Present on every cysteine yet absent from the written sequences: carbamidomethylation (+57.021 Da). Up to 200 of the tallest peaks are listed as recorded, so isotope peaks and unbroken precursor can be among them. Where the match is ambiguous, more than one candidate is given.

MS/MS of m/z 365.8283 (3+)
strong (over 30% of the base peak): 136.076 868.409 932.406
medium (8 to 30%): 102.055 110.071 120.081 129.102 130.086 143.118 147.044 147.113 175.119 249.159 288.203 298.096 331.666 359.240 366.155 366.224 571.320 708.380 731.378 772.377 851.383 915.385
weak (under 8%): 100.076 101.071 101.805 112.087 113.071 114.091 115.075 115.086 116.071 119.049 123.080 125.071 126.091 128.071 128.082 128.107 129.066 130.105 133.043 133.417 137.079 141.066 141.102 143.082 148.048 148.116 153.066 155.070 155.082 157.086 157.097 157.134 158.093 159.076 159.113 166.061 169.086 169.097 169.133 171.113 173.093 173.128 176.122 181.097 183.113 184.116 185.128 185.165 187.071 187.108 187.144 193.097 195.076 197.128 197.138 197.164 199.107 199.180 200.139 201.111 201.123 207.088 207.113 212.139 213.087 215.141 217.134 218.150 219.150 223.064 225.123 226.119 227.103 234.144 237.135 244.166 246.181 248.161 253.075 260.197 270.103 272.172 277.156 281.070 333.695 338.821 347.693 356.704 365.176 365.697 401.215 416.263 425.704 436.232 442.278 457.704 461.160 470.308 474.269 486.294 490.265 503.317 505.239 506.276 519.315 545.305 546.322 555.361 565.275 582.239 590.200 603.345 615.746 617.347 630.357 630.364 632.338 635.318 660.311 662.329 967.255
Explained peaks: {"102.055": "imm E", "110.071": "imm H", "112.087": "imm R-NH3", "133.043": "imm C(cam)", "136.076": "imm Y", "137.079": "imm Y isotope", "158.093": "y(1)-NH3", "175.119": "y(1)", "176.122": "y(1) isotope", "288.203": "y(2)", "359.240": "y(3)", "442.278": "y(4)-CH4SO", "457.704": "y(7)-H2O 2+", "461.160": "b(3)", "506.276": "y(4)", "571.320": "y(5)-CH4SO", "590.200": "b(4)", "635.318": "y(5)", "708.380": "y(6)-CH4SO", "772.377": "y(6)", "868.409": "y(7)-CH4SO", "915.385": "y(7)-NH3", "932.406": "y(7)"}
Interpretation: YCHEM(+15.99)ALR
Confidence in the match: 0.99
Share of listed intensity explained: 40% | Bond coverage: 7 of 7 | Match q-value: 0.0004 | Observed mass: 1094.463 Da | Order taken from the database: none

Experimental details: Sample from Nicotiana benthamiana. Experimental condition: material: leaf nuclear fractions and isolated Cajal bodies; extract: fluorescence-activated sorted nuclei and particles, crosslink reversed; method: label-free, Orbitrap Exploris 480, top20 HCD; pooled peak list. The peptides result from digestion with trypsin. Fragment m/z values are singly charged equivalents where a charge could be assigned, and as recorded otherwise.